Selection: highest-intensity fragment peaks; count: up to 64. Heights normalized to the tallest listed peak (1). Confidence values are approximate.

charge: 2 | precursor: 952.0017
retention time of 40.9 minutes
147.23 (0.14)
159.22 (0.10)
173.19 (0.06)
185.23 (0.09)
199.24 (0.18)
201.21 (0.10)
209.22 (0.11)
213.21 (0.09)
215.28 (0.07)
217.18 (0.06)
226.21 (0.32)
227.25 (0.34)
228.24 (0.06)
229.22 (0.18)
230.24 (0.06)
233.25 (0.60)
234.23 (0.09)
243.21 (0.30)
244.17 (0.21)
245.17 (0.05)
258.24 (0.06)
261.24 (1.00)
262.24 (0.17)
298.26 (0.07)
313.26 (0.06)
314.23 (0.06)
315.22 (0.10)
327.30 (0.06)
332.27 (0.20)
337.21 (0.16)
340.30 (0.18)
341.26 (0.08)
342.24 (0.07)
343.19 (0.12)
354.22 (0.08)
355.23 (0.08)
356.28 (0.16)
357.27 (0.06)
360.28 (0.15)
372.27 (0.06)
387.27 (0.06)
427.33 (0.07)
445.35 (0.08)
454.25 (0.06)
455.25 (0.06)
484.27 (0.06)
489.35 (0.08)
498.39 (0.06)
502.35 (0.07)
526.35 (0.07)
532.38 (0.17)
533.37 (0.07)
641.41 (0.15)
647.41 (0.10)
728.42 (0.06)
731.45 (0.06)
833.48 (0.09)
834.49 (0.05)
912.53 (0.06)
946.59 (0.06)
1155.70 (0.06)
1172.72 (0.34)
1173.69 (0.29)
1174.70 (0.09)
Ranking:
1. FLVENKPELWDSLANK [very high, 99%]
Modifications: none
Elemental formula: C88H135N21O26
Explained intensity: 49%
Backbone bonds with an ion: 9 of 15
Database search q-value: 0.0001
Neutral mass: 1901.989 Da
Residues whose order the peaks leave open: F1-V3, N5-K6, P7-E8, L13-N15
Peak labels:
mz,ion
147.23,y1
445.35,y4
532.38,y5
647.41,y6
833.48,y7
946.59,y8
1172.72,y10
360.28,b3
489.35,b4
731.45,b6
314.23,y3-18
315.22,y3-17
427.33,y4-18
1155.70,y10-17
233.25,a2
243.21,b2-18 or y2-18
261.24,y2 or b2
332.27,y3 or a3
159.22,imm(W)
533.37,y5 13C
834.49,y7 13C
1173.69,y10 13C

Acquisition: Sample origin: Apis mellifera. Digest: trypsin. Spectra were recorded on Orbitrap Exploris 240 using HCD fragmentation. MS2 resolution: low (0.5 m/z tolerance).